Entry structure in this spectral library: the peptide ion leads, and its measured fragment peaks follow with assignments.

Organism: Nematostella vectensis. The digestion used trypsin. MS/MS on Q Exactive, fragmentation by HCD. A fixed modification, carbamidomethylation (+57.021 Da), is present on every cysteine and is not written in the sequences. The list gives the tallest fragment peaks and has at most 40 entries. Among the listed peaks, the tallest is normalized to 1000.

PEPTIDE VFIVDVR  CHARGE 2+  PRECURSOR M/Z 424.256
86.097 | 1000 Imm-L/I
72.081 | 621 Imm-V
120.081 | 550 Imm-F
274.187 | 501 y2
219.149 | 449 a2
70.066 | 417
247.144 | 239 b2
129.102 | 229
601.366 | 227 y5
116.071 | 206
157.097 | 194
381.231 | 193
551.317 | 179
143.081 | 178
161.092 | 175
201.123 | 170
147.112 | 168
60.045 | 141
658.417 | 135
545.330 | 129
189.087 | 128
254.121 | 123
317.219 | 111
488.284 | 110 y4
84.081 | 106
185.092 | 89
664.406 | 88
183.149 | 87
143.118 | 76
98.060 | 76
110.071 | 75
253.118 | 75
432.243 | 72
389.212 | 72 y3
130.086 | 70
233.164 | 69
136.075 | 64
175.119 | 62 y1
171.113 | 61
191.117 | 59
Certainty: firm

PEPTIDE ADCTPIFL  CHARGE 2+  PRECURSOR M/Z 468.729
120.081 | 1000 Imm-F
86.097 | 677 Imm-L/I
159.092 | 298
132.102 | 278 y1
70.066 | 210 Imm-P
279.170 | 190 y2
166.086 | 132
244.108 | 98
183.149 | 96 int(PI-CO)
72.081 | 75
357.141 | 73
73.300 | 71
251.121 | 70
187.086 | 54
211.145 | 50 int(PI)
191.117 | 48
216.113 | 46
181.097 | 46
219.113 | 44
104.053 | 43
136.076 | 42
263.140 | 40
448.149 | 34 b4
84.045 | 32
358.211 | 32 int(PIF)
129.102 | 31
73.296 | 30
351.134 | 29
658.398 | 28
287.113 | 28
187.071 | 27 b2
545.199 | 27 b5
549.267 | 27
339.131 | 25
206.099 | 25
347.102 | 25 b3
233.164 | 25
132.081 | 24
84.081 | 23
472.322 | 22
Certainty: firm